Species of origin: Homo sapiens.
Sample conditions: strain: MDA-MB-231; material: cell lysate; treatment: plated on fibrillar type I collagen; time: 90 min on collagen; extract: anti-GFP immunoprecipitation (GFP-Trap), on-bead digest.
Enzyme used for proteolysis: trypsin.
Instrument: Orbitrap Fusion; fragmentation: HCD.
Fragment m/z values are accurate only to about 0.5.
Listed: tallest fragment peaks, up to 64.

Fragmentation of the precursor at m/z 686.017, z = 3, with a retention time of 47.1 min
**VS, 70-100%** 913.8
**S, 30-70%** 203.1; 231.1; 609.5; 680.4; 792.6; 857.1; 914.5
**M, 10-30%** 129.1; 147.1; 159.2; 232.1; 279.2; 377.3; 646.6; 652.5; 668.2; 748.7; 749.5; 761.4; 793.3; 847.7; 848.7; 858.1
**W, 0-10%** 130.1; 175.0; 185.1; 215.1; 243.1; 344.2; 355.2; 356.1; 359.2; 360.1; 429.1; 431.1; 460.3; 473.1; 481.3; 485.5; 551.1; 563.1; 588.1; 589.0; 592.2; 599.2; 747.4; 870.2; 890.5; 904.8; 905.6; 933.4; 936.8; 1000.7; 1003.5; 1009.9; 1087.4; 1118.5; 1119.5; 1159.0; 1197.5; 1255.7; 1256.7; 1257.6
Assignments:
147.1	y1 +K
377.3	y3 +TE
563.1	y4 +W
747.4	y6 +AL
1118.5	y9 +QQD
1255.7	y10 +H
748.7	y12^2 +LK
792.6	y13^2 +S
857.1	y14^2 +E
913.8	y15^2 +L
609.5	y15^3
652.5	y16^3 +E
231.1	b2 +TE
344.2	b3 +L
473.1	b4 +E
129.1	y1-H2O
359.2	y3-H2O
360.1	y3-NH3
203.1	a2
646.6	b11-H2O^2 or y16-H2O^3
680.4	precursor-H2O^3
159.2	immonium W
1256.7	y10+i
Matches: {"TELESLKHQQDALWTEK": 0.99}
Modifications: none | Molecular formula: C90H142N24O31 | Calculated mass: 2055.0273 Da | Intensity explained: 61% | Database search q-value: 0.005 | Observed mass: 2055.029 Da